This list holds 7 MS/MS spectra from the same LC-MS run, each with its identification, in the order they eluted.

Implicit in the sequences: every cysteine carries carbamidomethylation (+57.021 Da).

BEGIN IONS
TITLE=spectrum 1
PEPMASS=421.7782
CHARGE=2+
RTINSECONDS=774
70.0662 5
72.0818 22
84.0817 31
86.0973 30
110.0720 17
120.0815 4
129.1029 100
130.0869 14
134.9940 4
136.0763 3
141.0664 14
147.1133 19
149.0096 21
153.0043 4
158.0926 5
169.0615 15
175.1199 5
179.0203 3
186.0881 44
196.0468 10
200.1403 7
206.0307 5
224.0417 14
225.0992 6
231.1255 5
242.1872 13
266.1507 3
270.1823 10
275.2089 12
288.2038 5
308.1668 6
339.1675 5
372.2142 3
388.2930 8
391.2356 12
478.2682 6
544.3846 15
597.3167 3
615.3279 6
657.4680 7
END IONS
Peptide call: ANLGVLKK, firm
Explained peaks: [(72.0818, "Imm-V"), (84.0817, "Imm-K-NH3"), (86.0973, "Imm-L/I"), (129.1029, "y1-H2O"), (130.0869, "y1-NH3"), (147.1133, "y1"), (158.0926, "a2"), (169.0615, "b2-NH3"), (186.0881, "b2"), (270.1823, "internal-LGV"), (275.2089, "y2"), (339.1675, "b4-NH3"), (388.2930, "y3"), (544.3846, "y5"), (657.4680, "y6")]

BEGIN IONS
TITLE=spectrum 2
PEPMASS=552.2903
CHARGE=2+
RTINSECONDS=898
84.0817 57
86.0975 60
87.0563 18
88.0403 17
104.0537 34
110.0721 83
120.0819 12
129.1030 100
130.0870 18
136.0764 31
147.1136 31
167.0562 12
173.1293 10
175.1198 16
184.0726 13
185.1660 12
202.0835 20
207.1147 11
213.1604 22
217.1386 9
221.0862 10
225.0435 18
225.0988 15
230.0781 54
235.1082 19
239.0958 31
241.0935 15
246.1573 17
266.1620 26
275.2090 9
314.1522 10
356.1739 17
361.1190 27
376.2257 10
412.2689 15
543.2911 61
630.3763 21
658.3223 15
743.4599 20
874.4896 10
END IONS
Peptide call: NDMIAFHKK, firm
Explained peaks: [(84.0817, "Imm-K-NH3"), (86.0975, "Imm-L/I"), (87.0563, "a1"), (88.0403, "Imm-D"), (104.0537, "Imm-M"), (110.0721, "Imm-H"), (120.0819, "Imm-F"), (129.1030, "y1-H2O"), (130.0870, "y1-NH3"), (147.1136, "y1"), (202.0835, "a2"), (230.0781, "b2"), (266.1620, "internal-HK"), (275.2090, "y2"), (356.1739, "internal-AFH"), (361.1190, "b3"), (412.2689, "y3"), (630.3763, "y5"), (743.4599, "y6")]

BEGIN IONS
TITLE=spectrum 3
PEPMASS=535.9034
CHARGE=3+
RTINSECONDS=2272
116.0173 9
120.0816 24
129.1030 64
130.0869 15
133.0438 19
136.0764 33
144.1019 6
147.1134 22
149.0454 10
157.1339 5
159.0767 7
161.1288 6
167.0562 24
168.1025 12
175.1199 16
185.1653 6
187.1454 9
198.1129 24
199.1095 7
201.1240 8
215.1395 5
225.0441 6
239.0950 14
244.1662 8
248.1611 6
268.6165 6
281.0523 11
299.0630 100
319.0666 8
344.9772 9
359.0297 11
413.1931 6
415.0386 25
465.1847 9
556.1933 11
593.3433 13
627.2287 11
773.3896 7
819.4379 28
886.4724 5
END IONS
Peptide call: HGGSGCACPESAFLR, good
Explained peaks: [(120.0816, "Imm-F"), (133.0438, "Imm-C(cam)"), (175.1199, "y1"), (556.1933, "b6"), (593.3433, "y5"), (627.2287, "b7"), (819.4379, "y7")]

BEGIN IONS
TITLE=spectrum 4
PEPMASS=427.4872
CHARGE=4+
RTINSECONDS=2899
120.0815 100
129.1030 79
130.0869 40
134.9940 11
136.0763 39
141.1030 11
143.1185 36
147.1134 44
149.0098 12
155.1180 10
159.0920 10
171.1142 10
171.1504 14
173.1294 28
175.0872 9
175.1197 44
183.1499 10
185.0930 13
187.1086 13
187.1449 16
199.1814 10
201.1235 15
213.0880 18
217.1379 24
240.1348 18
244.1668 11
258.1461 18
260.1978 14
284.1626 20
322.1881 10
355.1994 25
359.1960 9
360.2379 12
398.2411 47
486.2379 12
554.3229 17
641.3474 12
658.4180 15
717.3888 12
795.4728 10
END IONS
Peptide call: KEPMPDTLHGEVLLK, firm
Explained peaks: [(129.1030, "y1-H2O"), (130.0869, "y1-NH3"), (147.1134, "y1"), (187.1449, "y3++"), (240.1348, "b2-H2O"), (258.1461, "b2"), (260.1978, "y2"), (355.1994, "b3"), (398.2411, "y7++"), (486.2379, "b4"), (658.4180, "y6"), (795.4728, "y7")]

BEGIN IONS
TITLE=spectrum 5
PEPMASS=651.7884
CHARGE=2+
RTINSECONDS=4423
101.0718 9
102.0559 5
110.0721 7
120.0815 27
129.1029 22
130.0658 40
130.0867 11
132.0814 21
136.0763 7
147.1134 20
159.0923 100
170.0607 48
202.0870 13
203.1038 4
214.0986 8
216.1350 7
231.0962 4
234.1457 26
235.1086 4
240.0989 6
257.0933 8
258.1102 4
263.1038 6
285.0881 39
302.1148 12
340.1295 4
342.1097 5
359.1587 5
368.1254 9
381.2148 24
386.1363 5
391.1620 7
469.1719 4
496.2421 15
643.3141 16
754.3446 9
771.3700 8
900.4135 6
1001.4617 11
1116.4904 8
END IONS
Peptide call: WDTEQFDFSK, firm
Explained peaks: [(101.0718, "Imm-Q"), (102.0559, "Imm-E"), (120.0815, "Imm-F"), (129.1029, "y1-H2O"), (130.0867, "y1-NH3"), (147.1134, "y1"), (159.0923, "Imm-W"), (203.1038, "internal-TE-CO"), (216.1350, "y2-H2O"), (231.0962, "internal-TE"), (234.1457, "y2"), (235.1086, "internal-FS"), (240.0989, "internal-EQ-H2O"), (258.1102, "internal-EQ"), (263.1038, "internal-FD"), (302.1148, "b2"), (359.1587, "internal-TEQ"), (381.2148, "y3"), (391.1620, "internal-QFD"), (496.2421, "y4"), (643.3141, "y5"), (754.3446, "y6-NH3"), (771.3700, "y6"), (900.4135, "y7"), (1001.4617, "y8"), (1116.4904, "y9")]

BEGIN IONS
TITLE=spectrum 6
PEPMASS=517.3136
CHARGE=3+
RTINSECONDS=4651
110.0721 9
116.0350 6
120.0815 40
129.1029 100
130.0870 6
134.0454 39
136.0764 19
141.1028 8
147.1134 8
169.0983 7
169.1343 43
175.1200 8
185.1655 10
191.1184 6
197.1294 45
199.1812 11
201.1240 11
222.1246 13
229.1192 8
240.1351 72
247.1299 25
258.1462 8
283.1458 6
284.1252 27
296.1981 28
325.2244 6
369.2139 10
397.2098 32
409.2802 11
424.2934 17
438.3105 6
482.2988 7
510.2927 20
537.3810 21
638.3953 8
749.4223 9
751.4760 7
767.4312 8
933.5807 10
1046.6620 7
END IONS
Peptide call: EKPADLIKPVVLID, good
Explained peaks: [(116.0350, "y1-H2O"), (134.0454, "y1"), (169.0983, "b3-H2O++"), (229.1192, "y2-H2O"), (240.1351, "b2-H2O"), (247.1299, "y2"), (258.1462, "b2"), (284.1252, "internal-PAD"), (296.1981, "internal-PVV"), (325.2244, "internal-KPV"), (397.2098, "internal-PADL"), (409.2802, "internal-PVVL"), (424.2934, "internal-KPVV"), (438.3105, "internal-IKPV"), (510.2927, "internal-PADLI"), (749.4223, "b7-H2O"), (767.4312, "b7")]

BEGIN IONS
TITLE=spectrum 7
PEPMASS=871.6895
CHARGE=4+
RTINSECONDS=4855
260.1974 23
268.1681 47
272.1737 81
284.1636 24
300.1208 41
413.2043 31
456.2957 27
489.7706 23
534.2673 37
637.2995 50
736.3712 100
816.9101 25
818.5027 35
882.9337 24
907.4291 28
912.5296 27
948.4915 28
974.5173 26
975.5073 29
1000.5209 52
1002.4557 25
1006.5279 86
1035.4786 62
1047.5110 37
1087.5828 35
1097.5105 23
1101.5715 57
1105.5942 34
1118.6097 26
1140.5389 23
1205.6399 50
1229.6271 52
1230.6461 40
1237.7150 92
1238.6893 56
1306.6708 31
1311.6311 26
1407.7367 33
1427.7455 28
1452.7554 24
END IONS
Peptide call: AKAYLSGDTVVVSVVDDDQNTTSGQDTLTDKLK, good
Explained peaks: [(260.1974, "y2"), (816.9101, "y15-NH3++"), (818.5027, "y7"), (882.9337, "y16++"), (1006.5279, "b10"), (1047.5110, "y19++"), (1087.5828, "b11-H2O"), (1101.5715, "y10-NH3"), (1105.5942, "b11"), (1118.6097, "y10"), (1140.5389, "y21++"), (1205.6399, "y11"), (1306.6708, "y12"), (1407.7367, "y13")]

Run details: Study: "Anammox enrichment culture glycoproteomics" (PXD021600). The study's record names Candidatus Kuenenia stuttgartensis and Candidatus Brocadia sapporoensis. The peptides come from proteins digested with trypsin. The instrument in this experiment was Q Exactive; ions were fragmented by HCD.